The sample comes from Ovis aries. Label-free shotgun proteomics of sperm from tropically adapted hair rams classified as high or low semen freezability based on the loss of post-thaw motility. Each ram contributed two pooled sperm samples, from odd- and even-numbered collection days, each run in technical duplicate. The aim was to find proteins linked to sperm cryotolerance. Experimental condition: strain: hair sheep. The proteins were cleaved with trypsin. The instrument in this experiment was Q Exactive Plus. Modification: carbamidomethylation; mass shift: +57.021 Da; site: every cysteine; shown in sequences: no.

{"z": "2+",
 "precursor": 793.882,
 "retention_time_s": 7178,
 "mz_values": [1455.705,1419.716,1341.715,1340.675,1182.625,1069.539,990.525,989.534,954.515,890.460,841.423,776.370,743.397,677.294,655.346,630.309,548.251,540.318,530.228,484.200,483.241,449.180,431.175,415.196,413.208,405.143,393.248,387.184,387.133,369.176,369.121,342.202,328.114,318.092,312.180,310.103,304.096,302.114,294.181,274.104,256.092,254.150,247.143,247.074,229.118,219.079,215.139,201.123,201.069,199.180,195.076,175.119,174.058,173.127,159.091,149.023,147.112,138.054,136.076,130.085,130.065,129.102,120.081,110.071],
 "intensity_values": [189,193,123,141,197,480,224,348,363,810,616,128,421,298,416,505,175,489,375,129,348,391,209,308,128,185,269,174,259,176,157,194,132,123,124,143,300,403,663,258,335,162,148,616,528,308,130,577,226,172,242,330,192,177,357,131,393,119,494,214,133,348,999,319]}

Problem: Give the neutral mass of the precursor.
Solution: Multiplying (m/z − 1.00728) by 2 gives a neutral mass of 1585.749 Da.

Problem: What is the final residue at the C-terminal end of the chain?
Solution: K (lysine).

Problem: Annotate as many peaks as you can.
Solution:
120.08,Imm-F
129.10,y1-H2O
130.09,y1-NH3
147.11,y1
159.09,Imm-W
219.08,a2
247.07,b2
256.09,internal DGT-H2O
274.10,internal DGT
294.18,y2
304.10,b3
342.20,internal LDI
387.13,b4-H2O
387.18,internal DGTL
393.25,y3
405.14,b4
415.20,internal DIW
449.18,internal WDF
530.23,internal DIWD
540.32,y4
548.25,internal WDFV
655.35,y5
841.42,y6
954.52,y7
1069.54,y8
1182.63,y9
1340.68,y11
1455.71,y12

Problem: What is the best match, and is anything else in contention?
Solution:
  MDGTLDIWDFVFK 0.99

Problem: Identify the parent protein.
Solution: Dynein axonemal intermediate chain 2 (JEQ12_002403, A0A6P3TLF9), residues 428 to 440.

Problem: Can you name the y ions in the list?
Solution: y1, y2, y3, y4, y5, y6, y7, y8, y9, y11 and y12.